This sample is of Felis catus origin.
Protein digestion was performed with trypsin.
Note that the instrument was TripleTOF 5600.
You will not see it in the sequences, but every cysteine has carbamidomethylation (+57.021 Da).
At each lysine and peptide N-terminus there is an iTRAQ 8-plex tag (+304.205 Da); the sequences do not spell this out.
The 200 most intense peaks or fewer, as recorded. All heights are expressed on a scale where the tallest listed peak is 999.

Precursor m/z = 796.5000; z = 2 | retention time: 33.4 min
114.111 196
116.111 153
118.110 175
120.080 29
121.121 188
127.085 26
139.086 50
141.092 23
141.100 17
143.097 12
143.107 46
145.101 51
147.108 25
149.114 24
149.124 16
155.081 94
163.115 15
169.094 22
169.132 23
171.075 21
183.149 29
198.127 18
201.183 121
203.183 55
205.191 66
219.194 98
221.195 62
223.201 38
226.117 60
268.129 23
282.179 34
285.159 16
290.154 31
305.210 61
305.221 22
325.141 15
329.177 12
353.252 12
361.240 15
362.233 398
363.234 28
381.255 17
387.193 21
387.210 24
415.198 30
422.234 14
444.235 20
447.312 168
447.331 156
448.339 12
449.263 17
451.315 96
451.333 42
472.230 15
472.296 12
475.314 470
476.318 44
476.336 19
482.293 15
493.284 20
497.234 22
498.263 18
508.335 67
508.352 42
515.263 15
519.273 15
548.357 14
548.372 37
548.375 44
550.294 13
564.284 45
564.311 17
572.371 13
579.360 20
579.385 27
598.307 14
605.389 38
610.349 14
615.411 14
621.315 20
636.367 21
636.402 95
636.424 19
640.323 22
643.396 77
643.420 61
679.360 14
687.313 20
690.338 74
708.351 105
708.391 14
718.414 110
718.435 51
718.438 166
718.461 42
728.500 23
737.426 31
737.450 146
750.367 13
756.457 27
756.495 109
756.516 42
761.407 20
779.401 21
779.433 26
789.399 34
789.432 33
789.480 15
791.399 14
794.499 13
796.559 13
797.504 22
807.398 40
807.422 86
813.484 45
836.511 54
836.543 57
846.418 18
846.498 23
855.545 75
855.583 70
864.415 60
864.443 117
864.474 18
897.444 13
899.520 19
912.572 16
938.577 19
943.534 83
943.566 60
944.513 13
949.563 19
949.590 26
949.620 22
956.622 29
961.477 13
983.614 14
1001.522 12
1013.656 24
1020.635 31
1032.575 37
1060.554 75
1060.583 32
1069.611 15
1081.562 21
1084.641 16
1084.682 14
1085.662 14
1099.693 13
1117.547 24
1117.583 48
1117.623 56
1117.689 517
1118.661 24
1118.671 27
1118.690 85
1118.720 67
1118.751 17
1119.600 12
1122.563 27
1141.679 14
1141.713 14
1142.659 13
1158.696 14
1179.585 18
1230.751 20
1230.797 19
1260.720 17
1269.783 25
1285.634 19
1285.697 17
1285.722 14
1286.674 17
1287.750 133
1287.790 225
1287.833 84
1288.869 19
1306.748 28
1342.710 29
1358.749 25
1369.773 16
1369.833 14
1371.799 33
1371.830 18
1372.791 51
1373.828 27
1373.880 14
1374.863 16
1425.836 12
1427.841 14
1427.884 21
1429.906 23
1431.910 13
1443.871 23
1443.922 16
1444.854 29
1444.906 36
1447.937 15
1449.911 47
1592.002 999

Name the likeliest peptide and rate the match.
GLPALVTGAGK 0.99

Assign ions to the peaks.
y1 +K	451.315
y2 +G	508.335
y3 +A	579.385
y4 +G	636.402
y5 +T	737.450
y6 +V	836.511
y7 +L	949.590
y8 +A	1020.635
y9 +P	1117.689
y10 +L	1230.751
b1 +G	362.233
b2 +L	475.314
b3 +P	572.371
b4 +A	643.396
b5 +L	756.495
b6 +V	855.545
b7 +T	956.622
b9 +GA	1084.682
b10 +G	1141.679
y9-H2O	1099.693
b7-H2O	938.577
a2	447.331
a4	615.411
a5	728.500
prec	1592.002
internal-LPA	282.179
internal-PALVT	482.293
tag ion	305.210
reporter	114.111
reporter	116.111
reporter	118.110
reporter	121.121
b1 M+1	363.234
b2 M+1	476.318
y9 M+1	1118.690

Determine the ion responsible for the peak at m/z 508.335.
m/z 508.335 represents y2, namely the last 2 residues (GK), charge 1+.

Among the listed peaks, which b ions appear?
b1, b2, b3, b4, b5, b6, b7, b9 and b10.

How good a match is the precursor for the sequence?
m/z calculated: 796.5032. Resulting error: -4.0 ppm.